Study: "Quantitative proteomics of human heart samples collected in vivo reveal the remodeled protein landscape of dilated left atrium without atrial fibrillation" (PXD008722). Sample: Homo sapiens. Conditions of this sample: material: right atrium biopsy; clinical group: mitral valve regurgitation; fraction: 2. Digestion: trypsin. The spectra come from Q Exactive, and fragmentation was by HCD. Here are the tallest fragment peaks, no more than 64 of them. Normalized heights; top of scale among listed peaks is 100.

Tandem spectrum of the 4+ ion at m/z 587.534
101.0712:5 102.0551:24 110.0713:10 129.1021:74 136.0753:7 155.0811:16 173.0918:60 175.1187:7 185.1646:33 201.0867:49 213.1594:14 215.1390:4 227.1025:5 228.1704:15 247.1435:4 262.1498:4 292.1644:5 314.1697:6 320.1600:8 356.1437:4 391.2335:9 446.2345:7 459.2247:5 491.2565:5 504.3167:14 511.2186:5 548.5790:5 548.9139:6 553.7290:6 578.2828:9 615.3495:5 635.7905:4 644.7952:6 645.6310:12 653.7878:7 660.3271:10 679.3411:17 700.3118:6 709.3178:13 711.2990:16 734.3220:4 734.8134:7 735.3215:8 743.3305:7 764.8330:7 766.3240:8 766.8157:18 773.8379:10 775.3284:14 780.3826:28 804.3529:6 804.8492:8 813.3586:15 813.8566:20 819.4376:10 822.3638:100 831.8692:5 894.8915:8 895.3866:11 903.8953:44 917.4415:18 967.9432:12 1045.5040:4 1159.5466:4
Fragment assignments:
175.12	y1
262.15	y2
491.26	y4
578.28	y5
679.34	y6
780.38	y7
917.44	y8
459.22	y8^2
1045.50	y9
1159.55	y10
644.80	y11^2
709.32	y12^2
773.84	y13^2
822.36	y14^2
548.58	y14^3
903.90	y15^2
967.94	y16^2
645.63	y16^3
201.09	b2
314.17	b3
635.79	y11-H2O^2
700.31	y12-H2O^2
764.83	y13-H2O^2
813.36	y14-H2O^2
813.86	y14-NH3^2
894.89	y15-H2O^2
895.39	y15-NH3^2
173.09	a2
185.16	internal IV-CO
213.16	internal IV
227.10	internal PE
228.17	internal VK
292.16	internal KY
356.14	internal PEE
391.23	internal VKY
504.32	internal IVKY
101.07	immonium Q
102.06	immonium E
110.07	immonium H
136.08	immonium Y
548.91	y14^3+i
Sequence: AEIVKYPEEENQHTTSTQSR
Posterior probability: 99%
PTMs: none; Elemental formula: C98H155N29O38; Calculated monoisotopic mass: 2346.1088 Da; Intensity explained: 72%; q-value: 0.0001; Source protein: Isoform L of Ras-related protein Rab-28 (RAB28, P51157-2); Protein's organism: Homo sapiens; Observed mass: 2346.107 Da